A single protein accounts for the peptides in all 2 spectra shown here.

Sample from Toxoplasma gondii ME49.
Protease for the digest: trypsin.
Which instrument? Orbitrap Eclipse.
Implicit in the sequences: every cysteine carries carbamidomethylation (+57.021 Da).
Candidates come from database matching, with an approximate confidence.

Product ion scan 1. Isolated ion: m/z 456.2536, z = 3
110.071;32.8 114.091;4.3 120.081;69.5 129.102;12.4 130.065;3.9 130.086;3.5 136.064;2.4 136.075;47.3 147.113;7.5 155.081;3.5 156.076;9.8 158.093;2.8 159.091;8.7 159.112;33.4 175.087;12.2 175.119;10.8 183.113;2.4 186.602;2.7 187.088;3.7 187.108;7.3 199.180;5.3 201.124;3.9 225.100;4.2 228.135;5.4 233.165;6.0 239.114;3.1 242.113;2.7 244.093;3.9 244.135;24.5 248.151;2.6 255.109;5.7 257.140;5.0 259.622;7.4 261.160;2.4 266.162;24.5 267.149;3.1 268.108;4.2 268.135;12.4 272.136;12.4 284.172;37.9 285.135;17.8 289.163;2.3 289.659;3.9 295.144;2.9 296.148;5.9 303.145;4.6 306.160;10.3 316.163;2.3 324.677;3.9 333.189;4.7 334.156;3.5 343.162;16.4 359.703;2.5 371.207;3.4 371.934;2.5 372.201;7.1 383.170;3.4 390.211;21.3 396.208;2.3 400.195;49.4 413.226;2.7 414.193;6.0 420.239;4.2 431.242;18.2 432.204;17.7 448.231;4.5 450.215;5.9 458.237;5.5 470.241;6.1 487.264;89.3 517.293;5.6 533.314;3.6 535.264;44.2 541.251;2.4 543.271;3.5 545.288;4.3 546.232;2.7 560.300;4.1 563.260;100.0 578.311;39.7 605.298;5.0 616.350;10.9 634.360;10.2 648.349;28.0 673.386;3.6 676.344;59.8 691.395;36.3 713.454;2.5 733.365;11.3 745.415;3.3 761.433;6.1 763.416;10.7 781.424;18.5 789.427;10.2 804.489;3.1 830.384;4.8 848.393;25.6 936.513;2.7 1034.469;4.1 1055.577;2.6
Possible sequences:
1. KSIFGTFVPGSAR, very strong, 99%
Peak labels:
120.081  F immonium
158.093  y1-NH3
175.119  y1
186.602  y4-H2O++
242.113  int(PGS)
244.135  y5++
316.163  y3-NH3
333.189  y3
372.201  y4-H2O
390.211  y4
470.241  y5-NH3
487.264  y5
533.314  b5
616.350  b6-H2O
634.360  b6
763.416  b7-H2O
781.424  b7
Looks chimeric with: SVFWDGAFSSHK (3+, m/z 456.55): y1 147.113, b2 187.108, y2 284.172, y3 371.207, y4 458.237, y6 676.344, y7 733.365, y8 848.393, y9 1034.469

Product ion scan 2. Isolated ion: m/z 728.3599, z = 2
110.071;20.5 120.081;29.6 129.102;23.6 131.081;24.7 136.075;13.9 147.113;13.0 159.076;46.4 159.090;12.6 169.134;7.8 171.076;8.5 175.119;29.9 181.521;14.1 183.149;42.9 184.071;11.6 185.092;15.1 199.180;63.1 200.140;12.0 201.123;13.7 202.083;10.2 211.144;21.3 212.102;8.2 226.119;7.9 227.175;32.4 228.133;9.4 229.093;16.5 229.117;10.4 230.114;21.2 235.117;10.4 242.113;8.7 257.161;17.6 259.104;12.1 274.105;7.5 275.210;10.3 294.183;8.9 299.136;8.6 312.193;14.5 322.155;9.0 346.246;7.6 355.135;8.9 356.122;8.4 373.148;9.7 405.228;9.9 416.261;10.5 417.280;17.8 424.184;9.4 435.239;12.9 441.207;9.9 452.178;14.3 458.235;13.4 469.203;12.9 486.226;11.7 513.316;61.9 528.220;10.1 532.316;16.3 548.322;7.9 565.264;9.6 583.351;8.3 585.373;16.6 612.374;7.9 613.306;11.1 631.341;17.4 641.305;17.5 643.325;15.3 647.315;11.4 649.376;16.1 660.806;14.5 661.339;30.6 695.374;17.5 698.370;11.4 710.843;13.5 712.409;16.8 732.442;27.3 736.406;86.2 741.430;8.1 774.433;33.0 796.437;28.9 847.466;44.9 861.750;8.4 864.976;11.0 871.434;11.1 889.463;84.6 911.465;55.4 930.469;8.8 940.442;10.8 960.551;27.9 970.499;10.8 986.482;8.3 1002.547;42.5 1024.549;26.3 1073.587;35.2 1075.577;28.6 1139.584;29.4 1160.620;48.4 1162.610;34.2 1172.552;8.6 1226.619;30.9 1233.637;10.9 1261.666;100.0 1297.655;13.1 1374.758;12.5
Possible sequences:
1. SAASDLDFTLLM[+15.9949]R, very strong, 99%
Peak labels:
120.081  F immonium
131.081  a2
159.076  b2
175.119  y1
212.102  b3-H2O
230.114  b3
299.136  b4-H2O
322.155  y2
435.239  y3
548.322  y4
585.373  y5-CH4SO
649.376  y5
732.442  y6-CH4SO
796.437  y6
847.466  y7-CH4SO
911.465  y7
960.551  y8-CH4SO
1024.549  y8
1075.577  y9-CH4SO
1139.584  y9
1162.610  y10-CH4SO
1226.619  y10
1297.655  y11

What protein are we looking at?
Transmembrane protein (TGME49_232000, A0A125YJJ8).

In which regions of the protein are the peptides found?
KSIFGTFVPGSAR (272-284), SAASDLDFTLLMR (406-418).

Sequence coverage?
4% (26 of 637 residues).